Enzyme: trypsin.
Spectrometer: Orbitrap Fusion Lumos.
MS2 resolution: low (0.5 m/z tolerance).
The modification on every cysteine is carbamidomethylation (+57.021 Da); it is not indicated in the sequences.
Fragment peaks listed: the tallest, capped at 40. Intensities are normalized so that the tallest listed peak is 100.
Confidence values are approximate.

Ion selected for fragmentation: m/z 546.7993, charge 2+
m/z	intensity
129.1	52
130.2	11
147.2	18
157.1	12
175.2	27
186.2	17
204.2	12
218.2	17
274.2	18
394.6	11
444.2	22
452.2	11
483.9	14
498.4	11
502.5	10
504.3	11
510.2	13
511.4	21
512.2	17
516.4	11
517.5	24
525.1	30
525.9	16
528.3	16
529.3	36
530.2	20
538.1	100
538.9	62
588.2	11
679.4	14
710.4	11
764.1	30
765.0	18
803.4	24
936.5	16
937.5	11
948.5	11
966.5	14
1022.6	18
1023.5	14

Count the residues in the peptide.
It has 11 residues.

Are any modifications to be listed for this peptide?
Negative.

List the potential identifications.
RPEGAPAPAAR
Est. probability: 99%

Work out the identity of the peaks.
175.2 [y1 +R] | 710.4 [y8] | 936.5 [y10 +PE] | 511.4 [b5] | 679.4 [b7 +PA] | 157.1 [y1-H2O] | 129.1 [a1] | 538.1 [precursor-H2O++] | 937.5 [y10 13C]

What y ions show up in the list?
y1, y8 and y10.

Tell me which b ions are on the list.
b5 and b7.

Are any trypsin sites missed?
No.